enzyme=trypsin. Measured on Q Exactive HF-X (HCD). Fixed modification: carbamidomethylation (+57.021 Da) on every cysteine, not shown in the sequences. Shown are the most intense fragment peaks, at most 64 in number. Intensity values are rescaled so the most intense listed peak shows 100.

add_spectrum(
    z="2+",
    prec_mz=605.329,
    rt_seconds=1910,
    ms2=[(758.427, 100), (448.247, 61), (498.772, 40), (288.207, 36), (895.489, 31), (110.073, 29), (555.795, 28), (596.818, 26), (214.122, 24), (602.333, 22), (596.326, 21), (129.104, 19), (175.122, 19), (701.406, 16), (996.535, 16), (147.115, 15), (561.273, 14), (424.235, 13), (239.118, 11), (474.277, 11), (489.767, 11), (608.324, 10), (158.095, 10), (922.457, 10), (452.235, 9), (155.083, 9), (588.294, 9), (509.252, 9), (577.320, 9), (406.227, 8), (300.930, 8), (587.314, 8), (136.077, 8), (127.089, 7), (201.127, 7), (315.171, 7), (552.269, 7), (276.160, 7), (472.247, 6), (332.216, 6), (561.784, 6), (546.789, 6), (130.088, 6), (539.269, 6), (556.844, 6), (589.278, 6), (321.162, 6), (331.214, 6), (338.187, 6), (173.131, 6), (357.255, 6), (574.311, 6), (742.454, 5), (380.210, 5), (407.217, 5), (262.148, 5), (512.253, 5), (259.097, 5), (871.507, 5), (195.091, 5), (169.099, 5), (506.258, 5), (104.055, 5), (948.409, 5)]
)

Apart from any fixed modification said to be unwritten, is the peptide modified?
Negative.

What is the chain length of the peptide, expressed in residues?
It contains 11 residues.

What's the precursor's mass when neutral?
1208.643 Da [(m/z − 1.00728) × 2].

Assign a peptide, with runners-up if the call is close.
* VNTHGVQGELR: secure, 99%

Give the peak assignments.
immonium H 110.073
y1-NH3 158.095
y1 175.122
int(HG) 195.091
b2 214.122
int(TH) 239.118
y2 288.207
b3 315.171
a4 424.235
y8²⁺ 448.247
b4 452.235
y4 474.277
y9-H2O²⁺ 489.767
y9²⁺ 498.772
b5 509.252
y10-H2O²⁺ 546.789
y10²⁺ 555.795
parent-H2O²⁺ 596.326
parent-NH3²⁺ 596.818
y5 602.333
b6 608.324
y6 701.406
y7 758.427
y8 895.489
b9 922.457
y9 996.535

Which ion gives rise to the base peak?
That peak, m/z 758.427, is y7: the last 7 residues (GVQGELR), charge 1+.

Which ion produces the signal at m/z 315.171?
m/z 315.171 is labelled b3, which refers to the first 3 residues (VNT), charge 1+.